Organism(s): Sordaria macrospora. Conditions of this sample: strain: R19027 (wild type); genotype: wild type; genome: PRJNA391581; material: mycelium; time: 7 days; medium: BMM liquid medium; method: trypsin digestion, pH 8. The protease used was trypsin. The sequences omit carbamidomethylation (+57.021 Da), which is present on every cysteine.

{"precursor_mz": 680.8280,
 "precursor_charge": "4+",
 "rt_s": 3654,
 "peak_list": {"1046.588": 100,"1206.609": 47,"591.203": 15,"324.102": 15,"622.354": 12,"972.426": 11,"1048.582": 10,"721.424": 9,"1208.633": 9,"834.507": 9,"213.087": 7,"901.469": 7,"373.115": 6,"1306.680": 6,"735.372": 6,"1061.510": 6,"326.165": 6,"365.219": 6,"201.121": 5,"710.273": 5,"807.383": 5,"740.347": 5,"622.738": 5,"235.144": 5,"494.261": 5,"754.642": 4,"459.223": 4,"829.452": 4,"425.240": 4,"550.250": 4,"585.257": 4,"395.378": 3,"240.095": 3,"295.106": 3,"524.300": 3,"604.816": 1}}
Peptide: TAQEIKEEYCYVCPDIVKEFAK (90%)
Calculated monoisotopic mass: 2719.2873 Da
Mass error: -1.6 ppm
Bond coverage: 8 of 21
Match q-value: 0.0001
Neutral mass: 2719.283 Da
Order not shown by the fragments: T1-Q3, E4-V12, P14-D15, F20-K22
Peak annotations:
mz,ion
365.219,y3 +FAK
494.261,y4 +E
622.354,y5 +K
721.424,y6 +V
834.507,y7 +I
1046.588,y9 +PD
1206.609,y10 +C
807.383,y19 3+
201.121,y2-NH3
213.087,PD internal
324.102,YC internal
373.115,CPD internal
425.240,PDIV internal
550.250,KEEY internal